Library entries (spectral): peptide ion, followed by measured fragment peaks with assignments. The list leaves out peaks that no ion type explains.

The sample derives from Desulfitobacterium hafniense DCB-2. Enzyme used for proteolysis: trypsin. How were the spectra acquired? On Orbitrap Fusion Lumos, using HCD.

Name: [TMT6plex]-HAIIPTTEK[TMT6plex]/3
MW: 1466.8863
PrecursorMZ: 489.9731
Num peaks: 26
110.072 30 immonium H
171.114 125 int PT-CO
181.099 52 int PT-H2O
199.109 66 int PT
219.639 51 b2++
230.172 255 intact tag
276.181 40 b3++
339.237 52 a1
367.233 348 b1
376.279 288 y1
402.741 49 y5++
410.275 78 a2
438.270 999 b2
473.297 37 b7-H2O++
487.313 39 y2-H2O
505.323 241 y2
523.360 119 a3
551.356 893 b3
588.361 34 y3-H2O
606.372 434 y3
636.445 51 a4
664.440 222 b4
689.409 36 y4-H2O
707.420 318 y4
786.463 59 y5-H2O
804.474 311 y5
How sure: almost certain

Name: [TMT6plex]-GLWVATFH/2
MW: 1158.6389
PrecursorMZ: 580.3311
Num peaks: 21
110.072 405 immonium H
120.082 219 immonium F
156.078 999 y1
159.093 30 immonium W
230.172 62 intact tag
259.198 22 a1
285.136 93 y2-H2O
287.193 110 b1
303.147 115 y2
372.283 134 a2
400.278 315 b2
404.195 24 y3
558.364 144 a3
586.358 585 b3
657.432 112 a4
685.427 410 b4
728.470 23 a5
756.464 386 b5
829.517 55 a6
839.501 182 b6-H2O
857.512 137 b6
How sure: almost certain